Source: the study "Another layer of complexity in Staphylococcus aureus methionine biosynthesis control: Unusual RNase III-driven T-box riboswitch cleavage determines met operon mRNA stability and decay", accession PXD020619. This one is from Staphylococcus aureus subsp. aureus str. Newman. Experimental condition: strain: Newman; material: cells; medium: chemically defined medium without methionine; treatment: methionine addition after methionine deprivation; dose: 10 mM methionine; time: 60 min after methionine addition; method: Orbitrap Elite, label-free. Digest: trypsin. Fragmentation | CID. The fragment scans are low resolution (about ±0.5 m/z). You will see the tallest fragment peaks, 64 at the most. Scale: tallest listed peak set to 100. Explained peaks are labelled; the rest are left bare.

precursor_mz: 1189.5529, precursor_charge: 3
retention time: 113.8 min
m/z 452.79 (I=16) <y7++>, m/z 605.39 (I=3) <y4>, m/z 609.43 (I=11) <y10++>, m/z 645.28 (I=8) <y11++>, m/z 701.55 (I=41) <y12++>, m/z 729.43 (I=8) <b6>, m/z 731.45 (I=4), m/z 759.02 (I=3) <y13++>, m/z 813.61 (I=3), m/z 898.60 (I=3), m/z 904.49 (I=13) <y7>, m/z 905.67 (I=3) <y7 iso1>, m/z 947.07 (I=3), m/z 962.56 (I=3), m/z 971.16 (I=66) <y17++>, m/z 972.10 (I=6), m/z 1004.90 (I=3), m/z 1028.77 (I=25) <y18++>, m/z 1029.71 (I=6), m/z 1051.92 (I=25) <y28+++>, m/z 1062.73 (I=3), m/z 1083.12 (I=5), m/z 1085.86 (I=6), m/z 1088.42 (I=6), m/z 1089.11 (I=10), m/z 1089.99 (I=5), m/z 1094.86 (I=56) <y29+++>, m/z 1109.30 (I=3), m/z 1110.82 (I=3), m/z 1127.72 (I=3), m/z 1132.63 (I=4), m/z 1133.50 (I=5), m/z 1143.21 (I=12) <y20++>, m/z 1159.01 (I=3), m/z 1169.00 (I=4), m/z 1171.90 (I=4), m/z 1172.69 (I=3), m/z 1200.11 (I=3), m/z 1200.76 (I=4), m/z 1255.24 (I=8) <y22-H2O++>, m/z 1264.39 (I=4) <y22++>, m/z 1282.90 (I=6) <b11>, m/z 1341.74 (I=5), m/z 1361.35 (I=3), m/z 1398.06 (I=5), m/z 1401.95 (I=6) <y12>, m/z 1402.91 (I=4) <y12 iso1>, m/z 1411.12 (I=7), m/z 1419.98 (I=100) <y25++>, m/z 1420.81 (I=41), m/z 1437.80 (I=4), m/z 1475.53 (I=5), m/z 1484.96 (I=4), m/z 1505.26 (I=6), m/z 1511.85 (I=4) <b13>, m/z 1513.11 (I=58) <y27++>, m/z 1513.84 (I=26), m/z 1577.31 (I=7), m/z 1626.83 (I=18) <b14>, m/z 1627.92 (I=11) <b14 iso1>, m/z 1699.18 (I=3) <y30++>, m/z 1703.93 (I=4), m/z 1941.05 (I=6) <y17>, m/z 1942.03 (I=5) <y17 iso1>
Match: (+57.02)-LDEKGEPTLELNDDGGYFDLAPTDLGENC(+57.02)RR 0.30